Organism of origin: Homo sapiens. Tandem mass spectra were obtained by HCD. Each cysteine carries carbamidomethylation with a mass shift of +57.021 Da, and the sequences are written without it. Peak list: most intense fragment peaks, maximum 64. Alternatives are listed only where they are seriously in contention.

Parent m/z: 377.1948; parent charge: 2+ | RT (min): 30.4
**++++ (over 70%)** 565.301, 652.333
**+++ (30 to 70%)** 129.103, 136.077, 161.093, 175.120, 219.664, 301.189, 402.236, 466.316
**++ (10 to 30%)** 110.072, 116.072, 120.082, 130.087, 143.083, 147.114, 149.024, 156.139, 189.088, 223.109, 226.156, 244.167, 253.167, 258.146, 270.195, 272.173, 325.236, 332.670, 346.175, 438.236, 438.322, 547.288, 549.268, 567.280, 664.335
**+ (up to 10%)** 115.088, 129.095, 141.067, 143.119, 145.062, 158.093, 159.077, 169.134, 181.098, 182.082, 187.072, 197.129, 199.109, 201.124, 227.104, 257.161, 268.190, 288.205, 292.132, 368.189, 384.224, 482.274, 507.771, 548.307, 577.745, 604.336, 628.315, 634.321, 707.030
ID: TSYTGPK
Chance of being right: 99%
Modified residues: none; Chemical formula: C33H52N8O12; Precursor error: +6.1 ppm; Matched intensity: 50%; Taxon: Homo sapiens; Precursor neutral mass: 752.375 Da; Stretches of unproven order: none
Assigned peaks:
y1-H2O	129.103
y1-NH3	130.087
immonium Y	136.077
int. TG-H2O	141.067
y1	147.114
int. TG	159.077
a2	161.093
b2	189.088
y2-H2O	226.156
y2	244.167
y3	301.189
prec-H2O²⁺	368.189
y4-H2O	384.224
y4	402.236
y5-H2O	547.288
y5	565.301
y6-H2O	634.321
y6	652.333